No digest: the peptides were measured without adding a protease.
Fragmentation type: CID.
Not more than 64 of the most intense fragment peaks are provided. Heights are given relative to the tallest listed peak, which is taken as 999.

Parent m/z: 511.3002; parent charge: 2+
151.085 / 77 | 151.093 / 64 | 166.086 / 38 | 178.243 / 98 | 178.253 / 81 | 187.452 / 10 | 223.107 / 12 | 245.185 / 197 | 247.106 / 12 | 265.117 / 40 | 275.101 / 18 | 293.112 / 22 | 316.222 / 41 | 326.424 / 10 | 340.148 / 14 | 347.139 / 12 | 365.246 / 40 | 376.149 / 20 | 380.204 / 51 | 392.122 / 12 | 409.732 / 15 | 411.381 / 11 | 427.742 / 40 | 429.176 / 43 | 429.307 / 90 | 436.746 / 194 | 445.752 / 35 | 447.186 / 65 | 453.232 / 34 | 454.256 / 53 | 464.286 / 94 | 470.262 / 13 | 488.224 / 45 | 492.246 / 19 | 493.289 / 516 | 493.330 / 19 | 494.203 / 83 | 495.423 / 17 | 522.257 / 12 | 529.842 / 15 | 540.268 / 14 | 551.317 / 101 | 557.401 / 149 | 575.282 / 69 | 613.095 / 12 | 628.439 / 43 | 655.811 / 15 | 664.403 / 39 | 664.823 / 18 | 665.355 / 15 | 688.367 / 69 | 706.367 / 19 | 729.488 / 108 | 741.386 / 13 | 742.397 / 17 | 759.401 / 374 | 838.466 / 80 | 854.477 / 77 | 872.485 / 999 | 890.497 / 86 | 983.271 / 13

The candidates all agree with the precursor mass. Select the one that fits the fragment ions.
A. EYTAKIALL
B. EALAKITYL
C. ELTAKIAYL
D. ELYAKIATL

A

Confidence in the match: 0.99
Labelled peaks: 245.185 -> y2, 316.222 -> y3, 429.307 -> y4, 557.401 -> y5, 628.439 -> y6, 729.488 -> y7, 365.246 -> y7++, 293.112 -> b2, 890.497 -> b8, 445.752 -> b8++, 275.101 -> b2-H2O, 376.149 -> b3-H2O, 447.186 -> b4-H2O, 575.282 -> b5-H2O, 688.367 -> b6-H2O, 759.401 -> b7-H2O, 380.204 -> b7-H2O++, 872.485 -> b8-H2O, 436.746 -> b8-H2O++, 265.117 -> a2